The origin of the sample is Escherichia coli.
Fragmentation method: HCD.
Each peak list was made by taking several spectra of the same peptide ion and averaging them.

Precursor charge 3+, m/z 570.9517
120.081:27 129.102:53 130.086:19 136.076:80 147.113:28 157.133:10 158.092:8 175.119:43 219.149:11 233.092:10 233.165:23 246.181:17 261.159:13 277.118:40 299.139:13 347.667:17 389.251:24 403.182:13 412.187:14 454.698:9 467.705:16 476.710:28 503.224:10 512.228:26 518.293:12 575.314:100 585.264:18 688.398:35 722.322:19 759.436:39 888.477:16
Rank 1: Q(-17.03)ESTRHTEALGELTR
Est. probability: 99%
Lower-ranked matches: -
PTMs: cyclisation to pyroglutamate on Q1
Backbone bonds with an ion: 9 of 14
Taxon: Escherichia coli
Annotated peaks:
y1 +R: 175.119
y3 +LT: 389.251
y4 +E: 518.293
y5 +G: 575.314
y6 +L: 688.398
y7 +A: 759.436
y8 +E: 888.477
b5: 585.264
b6 +H: 722.322
b7^2 +T: 412.187
b8^2 +E: 476.710
b9^2 +A: 512.228
y1-NH3: 158.092
b7-H2O^2: 403.182
b8-H2O^2: 467.705
b9-H2O^2: 503.224